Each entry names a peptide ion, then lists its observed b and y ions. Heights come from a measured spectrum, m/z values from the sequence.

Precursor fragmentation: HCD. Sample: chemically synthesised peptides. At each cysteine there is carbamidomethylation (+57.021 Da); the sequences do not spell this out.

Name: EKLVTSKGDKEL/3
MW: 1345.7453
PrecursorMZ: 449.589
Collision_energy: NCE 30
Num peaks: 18
132.102 816 y1
258.145 169 b2
345.195 127 y6 2+
371.229 338 b3
388.711 281 y7 2+
389.239 239 y3
422.250 141 b8 2+
439.235 760 y8 2+
479.764 253 b9 2+
488.769 788 y9 2+
504.266 127 y4
545.311 844 y10 2+
561.288 999 y5
608.333 478 b11 2+
689.383 281 y6
776.415 352 y7
877.463 436 y8
976.531 127 y9

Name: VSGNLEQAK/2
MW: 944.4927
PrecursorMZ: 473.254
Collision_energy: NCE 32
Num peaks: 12
147.113 140 y1
187.108 300 b2
218.150 70 y2
346.208 140 y3
351.693 20 y6 2+
358.172 30 b4
423.719 20 y8 2+
475.251 200 y4
588.335 160 y5
702.378 110 y6
759.400 639 y7
846.432 999 y8

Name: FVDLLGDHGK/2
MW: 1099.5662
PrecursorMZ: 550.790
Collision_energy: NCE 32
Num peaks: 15
147.113 30 y1
204.134 60 y2
247.144 280 b2
341.193 290 y3
362.171 410 b3
370.208 20 y7 2+
427.722 50 y8 2+
456.220 40 y4
475.255 60 b4
477.256 40 y9 2+
513.242 380 y5
626.326 360 y6
739.410 230 y7
854.437 999 y8
953.505 100 y9

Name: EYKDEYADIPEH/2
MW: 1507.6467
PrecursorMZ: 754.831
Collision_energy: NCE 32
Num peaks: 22
156.077 729 y1
285.119 80 y2
293.113 20 b2
382.172 999 y3
421.208 20 b3
495.256 170 y4
536.235 90 b4
608.778 130 y10 2+
610.283 50 y5
665.278 60 b5
681.320 90 y6
690.309 40 y11 2+
828.341 20 b6
844.384 90 y7
899.378 20 b7
973.426 50 y8
1014.405 90 b8
1088.453 120 y9
1127.489 50 b9
1216.548 50 y10
1224.542 10 b10
1353.584 20 b11